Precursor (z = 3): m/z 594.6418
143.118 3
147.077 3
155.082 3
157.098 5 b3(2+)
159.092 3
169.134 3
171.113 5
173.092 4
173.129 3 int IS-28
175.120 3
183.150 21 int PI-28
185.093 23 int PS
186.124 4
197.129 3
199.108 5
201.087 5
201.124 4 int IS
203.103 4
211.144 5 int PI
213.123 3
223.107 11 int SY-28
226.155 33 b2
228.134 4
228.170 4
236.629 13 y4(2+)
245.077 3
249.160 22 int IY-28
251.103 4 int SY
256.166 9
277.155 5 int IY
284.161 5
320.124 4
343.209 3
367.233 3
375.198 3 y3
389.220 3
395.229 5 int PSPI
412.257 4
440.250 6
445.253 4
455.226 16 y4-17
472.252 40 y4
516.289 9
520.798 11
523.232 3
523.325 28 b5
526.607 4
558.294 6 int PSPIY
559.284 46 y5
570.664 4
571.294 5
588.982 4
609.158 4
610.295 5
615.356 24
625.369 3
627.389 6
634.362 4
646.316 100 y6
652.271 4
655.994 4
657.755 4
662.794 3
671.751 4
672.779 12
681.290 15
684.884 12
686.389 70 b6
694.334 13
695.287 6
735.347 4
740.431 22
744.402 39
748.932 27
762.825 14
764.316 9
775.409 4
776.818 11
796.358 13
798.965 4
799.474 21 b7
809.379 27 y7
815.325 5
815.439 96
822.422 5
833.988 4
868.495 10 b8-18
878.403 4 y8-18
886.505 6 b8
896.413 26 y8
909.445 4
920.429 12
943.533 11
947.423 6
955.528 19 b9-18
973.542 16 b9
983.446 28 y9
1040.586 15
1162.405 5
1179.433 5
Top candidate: KPSPIYISSYSSPARE (confidence 0.99)
PTMs: none
Mass error: +2.2 ppm
Bond coverage: 11 of 15
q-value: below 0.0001
Protein: Plakophilin-4 (Pkp4, Q68FH0)
Precursor neutral mass: 1780.904 Da

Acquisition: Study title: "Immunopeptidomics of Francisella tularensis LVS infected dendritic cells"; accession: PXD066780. Protease treatment was omitted before the peptides were measured. The data come from Q Exactive.